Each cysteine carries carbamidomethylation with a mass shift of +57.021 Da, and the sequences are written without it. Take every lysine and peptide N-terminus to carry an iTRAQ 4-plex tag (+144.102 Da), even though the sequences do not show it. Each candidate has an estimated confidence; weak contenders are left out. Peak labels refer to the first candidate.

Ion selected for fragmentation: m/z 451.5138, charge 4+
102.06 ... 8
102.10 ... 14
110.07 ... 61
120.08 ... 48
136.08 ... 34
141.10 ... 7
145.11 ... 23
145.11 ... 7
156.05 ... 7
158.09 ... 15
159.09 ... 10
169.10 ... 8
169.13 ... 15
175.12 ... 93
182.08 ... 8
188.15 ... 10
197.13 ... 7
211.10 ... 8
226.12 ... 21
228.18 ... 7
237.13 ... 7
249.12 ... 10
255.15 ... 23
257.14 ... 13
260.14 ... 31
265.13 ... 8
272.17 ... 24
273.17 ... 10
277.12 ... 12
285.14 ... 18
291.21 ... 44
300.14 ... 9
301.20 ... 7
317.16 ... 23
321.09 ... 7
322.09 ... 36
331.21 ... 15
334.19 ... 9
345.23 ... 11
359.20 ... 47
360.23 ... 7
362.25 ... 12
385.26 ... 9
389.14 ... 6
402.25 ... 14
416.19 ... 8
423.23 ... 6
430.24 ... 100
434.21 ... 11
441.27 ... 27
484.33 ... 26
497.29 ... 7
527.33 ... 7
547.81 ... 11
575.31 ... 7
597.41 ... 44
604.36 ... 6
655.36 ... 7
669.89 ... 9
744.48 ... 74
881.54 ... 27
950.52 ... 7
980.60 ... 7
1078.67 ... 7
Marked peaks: y1 +R 175.12 | y2 +P 272.17 | y3 +I 385.26 | y4 +V 484.33 | y5 +L 597.41 | y6 +F 744.48 | y7 +H 881.54 | y7 2+ 441.27 | y8 +V 980.60 | b1 +D 260.14 | b2 +V 359.20 | b3 +A 430.24 | b5 +PQ 655.36 | y1-NH3 158.09 | y2-NH3 255.15 | a2 331.21 | a3 402.25 | int. AP-CO 141.10 | int. AP 169.10 | int. PV-CO 169.13 | int. PV 197.13 | int. PQ 226.12 | int. VH 237.13 | int. HF-CO 257.14 | int. HF 285.14 | int. PVH 334.19 | int. FLV 360.23 | int. VHFL 497.29 | Imm-H 110.07 | Imm-F 120.08 | tag ion 145.11
Leading candidate: DVAPQAPVHFLVIPR
Est. probability: 99%
Share of listed intensity explained: 68%; Protein: Adenosine 5'-monophosphoramidase HINT2 (Hint2, Q9D0S9); Location: 80-94; Taxon: Mus musculus

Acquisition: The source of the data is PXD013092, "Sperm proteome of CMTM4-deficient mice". The sample under study is from Mus musculus. Conditions of this sample: material: sperm; itraq mix: Cmtm4 knockout and wild type. Digestion protease: trypsin. Acquired on Q Exactive.